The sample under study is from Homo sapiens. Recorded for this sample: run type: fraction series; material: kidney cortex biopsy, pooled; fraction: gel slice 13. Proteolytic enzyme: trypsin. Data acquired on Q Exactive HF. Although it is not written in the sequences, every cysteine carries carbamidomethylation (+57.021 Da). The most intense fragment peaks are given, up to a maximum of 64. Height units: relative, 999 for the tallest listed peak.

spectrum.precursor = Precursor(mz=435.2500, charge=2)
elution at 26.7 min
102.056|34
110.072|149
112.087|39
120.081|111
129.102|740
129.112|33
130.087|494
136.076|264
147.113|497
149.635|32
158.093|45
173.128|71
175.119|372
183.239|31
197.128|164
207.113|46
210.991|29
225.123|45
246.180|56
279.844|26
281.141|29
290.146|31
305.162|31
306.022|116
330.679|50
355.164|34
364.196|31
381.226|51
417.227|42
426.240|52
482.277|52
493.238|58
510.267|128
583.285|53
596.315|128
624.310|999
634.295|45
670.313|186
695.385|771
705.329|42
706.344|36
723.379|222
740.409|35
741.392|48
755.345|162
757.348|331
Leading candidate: [Gln->pyro-Glu]-QLRENVK
Estimated confidence: probable, 90%
Not ruled out: none
Precursor mass error: +10.1 ppm; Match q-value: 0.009; Protein: Signal recognition particle subunit SRP54 (SRP54, P61011); Residues: 51-57; Precursor neutral mass: 868.485 Da; Order not fixed by the main ion series: Q1-L2
Identified fragments:
y1 +K: 147.113
y2 +V: 246.180
b2 +[Gln->pyro-Glu]-QL: 225.123
b3 +R: 381.226
b4 +E: 510.267
b5 +N: 624.310
b6 +V: 723.379
y1-H2O: 129.102
y1-NH3: 130.087
b2-H2O: 207.113
b3-NH3: 364.196
b4-NH3: 493.238
a2: 197.128
a5: 596.315
a6: 695.385
precursor-H2O^2+: 426.240
immonium E: 102.056
immonium R-NH3: 112.087
immonium R: 129.112